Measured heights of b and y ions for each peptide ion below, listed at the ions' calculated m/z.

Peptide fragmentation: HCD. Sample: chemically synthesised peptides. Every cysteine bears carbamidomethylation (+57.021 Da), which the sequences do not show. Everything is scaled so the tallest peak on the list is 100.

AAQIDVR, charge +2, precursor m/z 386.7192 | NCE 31
143.081 : 36% "b2"
175.119 : 56% "y1"
271.140 : 19% "b3"
274.187 : 100% "y2"
315.682 : 9% "y5++"
384.224 : 2% "b4"
389.214 : 56% "y3"
502.298 : 76% "y4"
630.357 : 77% "y5"
701.394 : 12% "y6"

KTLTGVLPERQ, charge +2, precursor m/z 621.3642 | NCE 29
147.076 : 70% "y1"
230.150 : 26% "b2"
303.178 : 13% "y2"
343.234 : 20% "b3"
444.282 : 20% "b4"
501.303 : 6% "b5"
529.273 : 100% "y4"
548.330 : 13% "b10++"
600.372 : 23% "b6"
642.357 : 65% "y5"
713.456 : 30% "b7"
741.425 : 26% "y6"
798.447 : 87% "y7"
899.495 : 97% "y8"
1012.579 : 77% "y9"
1113.626 : 80% "y10"

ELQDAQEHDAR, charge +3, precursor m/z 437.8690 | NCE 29
175.119 : 10% "y1"
243.134 : 4% "b2"
246.156 : 100% "y2"
249.625 : 10% "y4++"
314.146 : 10% "y5++"
361.183 : 24% "y3"
378.175 : 15% "y6++"
413.694 : 53% "y7++"
471.207 : 91% "y8++"
498.242 : 49% "y4"
535.237 : 18% "y9++"
627.284 : 47% "y5"
755.343 : 16% "y6"
826.380 : 10% "y7"
941.407 : 6% "y8"

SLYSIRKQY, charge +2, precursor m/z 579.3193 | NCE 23
182.081 : 15% "y1"
201.123 : 41% "b2"
310.140 : 9% "y2"
364.187 : 12% "b3"
397.730 : 9% "y6++"
438.235 : 6% "y3"
479.261 : 100% "y7++"
488.782 : 56% "b8++"
535.803 : 18% "y8++"
594.336 : 11% "y4"
707.420 : 7% "y5"
720.404 : 8% "b6"
794.452 : 61% "y6"
848.499 : 37% "b7"
957.515 : 87% "y7"

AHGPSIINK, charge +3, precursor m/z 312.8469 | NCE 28
147.113 : 61% "y1"
187.624 : 8% "y3++"
209.103 : 65% "b2"
261.156 : 100% "y2"
266.125 : 35% "b3"
374.240 : 73% "y3"
450.210 : 48% "b5"
487.324 : 12% "y4"
563.294 : 12% "b6"

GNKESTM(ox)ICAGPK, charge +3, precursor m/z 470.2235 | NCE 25
147.113 : 4% "y1"
172.072 : 10% "b2"
244.166 : 9% "y2"
266.631 : 6% "y5++"
300.167 : 3% "b3"
301.187 : 16% "y3"
309.148 : 2% "b6++"
323.173 : 10% "y6++"
372.224 : 25% "y4"
382.666 : 10% "b7++"
396.691 : 20% "y7++"
429.209 : 7% "b4"
439.208 : 4% "b8++"
447.215 : 8% "y8++"
490.731 : 2% "y9++"
516.241 : 6% "b5"
532.255 : 95% "y5"
555.252 : 3% "y10++"
617.289 : 16% "b6"
619.299 : 49% "y11++"
645.339 : 100% "y6"
676.321 : 3% "y12++"
764.324 : 18% "b7"
792.374 : 18% "y7"
877.408 : 3% "b8"
980.454 : 2% "y9"
1109.497 : 1% "y10"

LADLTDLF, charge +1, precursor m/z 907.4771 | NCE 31
185.128 : 13% "b2"
279.170 : 10% "y2"
300.155 : 100% "b3"
413.239 : 17% "b4"
495.245 : 3% "y4"
514.287 : 14% "b5"
629.314 : 44% "b6"
742.398 : 7% "b7"

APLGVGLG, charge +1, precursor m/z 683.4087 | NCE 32
169.097 : 45% "b2"
189.123 : 9% "y2"
246.145 : 18% "y3"
282.181 : 26% "b3"
339.203 : 100% "b4"
345.213 : 7% "y4"
402.235 : 11% "y5"
438.271 : 74% "b5"
495.293 : 38% "b6"
515.319 : 4% "y6"
608.377 : 26% "b7"
612.372 : 32% "y7"

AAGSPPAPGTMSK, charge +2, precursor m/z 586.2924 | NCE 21
143.081 : 5% "b2"
200.103 : 3% "b3"
287.135 : 36% "b4"
384.188 : 5% "b5"
443.229 : 100% "y9++"
486.745 : 5% "y10++"
515.255 : 5% "y11++"
550.774 : 2% "y12++"
552.278 : 7% "b7"
620.307 : 10% "y6"
788.397 : 11% "y8"
885.450 : 57% "y9"
1029.503 : 4% "y11"

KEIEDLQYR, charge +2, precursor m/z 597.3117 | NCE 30
175.119 : 9% "y1"
258.145 : 10% "b2"
338.182 : 6% "y2"
371.229 : 11% "b3"
466.241 : 8% "y3"
500.271 : 4% "b4"
579.325 : 33% "y4"
615.298 : 7% "b5"
694.352 : 31% "y5"
728.383 : 2% "b6"
823.394 : 51% "y6"
856.441 : 2% "b7"
936.479 : 100% "y7"
1019.504 : 2% "b8"
1065.521 : 82% "y8"

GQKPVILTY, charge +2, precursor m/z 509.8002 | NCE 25
182.081 : 67% "y1"
186.087 : 11% "b2"
283.129 : 100% "y2"
312.197 : 2% "b6++"
314.182 : 4% "b3"
368.739 : 8% "b7++"
396.213 : 8% "y3"
419.263 : 21% "b8++"
510.303 : 11% "b5"
608.365 : 3% "y5"
623.388 : 46% "b6"
705.418 : 7% "y6"
736.472 : 86% "b7"
833.513 : 13% "y7"
837.519 : 43% "b8"

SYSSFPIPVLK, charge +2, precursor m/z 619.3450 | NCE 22
147.113 : 3% "y1"
251.103 : 36% "b2"
260.197 : 3% "y2"
333.731 : 2% "y6++"
338.135 : 13% "b3"
407.265 : 4% "y7++"
425.167 : 4% "b4"
456.318 : 19% "y4"
494.297 : 4% "y9++"
569.402 : 2% "y5"
572.235 : 10% "b5"
575.829 : 2% "y10++"
666.455 : 100% "y6"
782.372 : 3% "b7"
813.523 : 19% "y7"
900.555 : 19% "y8"
987.587 : 56% "y9"
1091.577 : 1% "b10"

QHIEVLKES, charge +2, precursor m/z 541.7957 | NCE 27
235.092 : 24% "y2"
266.125 : 40% "b2"
363.187 : 100% "y3"
379.209 : 32% "b3"
477.766 : 32% "y8++"
489.274 : 32% "b8++"
607.320 : 32% "b5"
704.383 : 72% "y6"
720.404 : 60% "b6"
817.467 : 80% "y7"

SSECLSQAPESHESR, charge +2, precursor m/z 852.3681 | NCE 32
262.151 : 11% "y2"
304.114 : 4% "b3"
391.194 : 6% "y3"
464.145 : 13% "b4"
528.253 : 6% "y4"
577.229 : 8% "b5"
615.284 : 12% "y5"
664.261 : 4% "b6"
700.815 : 7% "y12++"
765.336 : 5% "y13++"
792.319 : 4% "b7"
841.380 : 100% "y7"
863.356 : 8% "b8"
912.417 : 49% "y8"
1040.476 : 21% "y9"
1127.508 : 65% "y10"
1240.592 : 15% "y11"
1400.622 : 7% "y12"
1529.617 : 4% "b14"